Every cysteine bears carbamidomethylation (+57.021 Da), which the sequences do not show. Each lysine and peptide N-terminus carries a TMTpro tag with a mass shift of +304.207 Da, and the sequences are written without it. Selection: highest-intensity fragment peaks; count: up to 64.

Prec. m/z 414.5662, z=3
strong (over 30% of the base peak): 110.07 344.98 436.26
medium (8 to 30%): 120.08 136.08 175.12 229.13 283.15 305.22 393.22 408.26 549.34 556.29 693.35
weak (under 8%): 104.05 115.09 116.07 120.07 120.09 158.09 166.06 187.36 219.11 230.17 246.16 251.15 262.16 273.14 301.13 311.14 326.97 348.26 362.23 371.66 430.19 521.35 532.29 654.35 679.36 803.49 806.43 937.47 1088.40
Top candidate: MLHYFAR, probability 99%
Theoretical neutral mass: 1240.6711 Da
Error: +4.5 ppm
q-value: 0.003
Residues the ladder does not order: none
Matched peaks:
- M immonium, 104.05
- H immonium, 110.07
- F immonium, 120.08
- Y immonium, 136.08
- y1-NH3+, 158.09
- y1+, 175.12
- FA internal, 219.11
- y2-NH3+, 229.13
- y2+, 246.16
- LH internal, 251.15
- HY-CO internal, 273.14
- YF-CO internal, 283.15
- HY internal, 301.13
- intact tag, 305.22
- YF internal, 311.14
- y3+, 393.22
- a1+, 408.26
- b1+, 436.26
- a2+, 521.35
- b2+, 549.34
- y4+, 556.29
- y5+, 693.35
- y6+, 806.43

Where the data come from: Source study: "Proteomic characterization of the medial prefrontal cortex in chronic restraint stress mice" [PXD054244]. The origin of the sample is Mus musculus. Experimental condition: material: medial prefrontal cortex. The protease used was trypsin. The spectra were recorded on Orbitrap Fusion Lumos.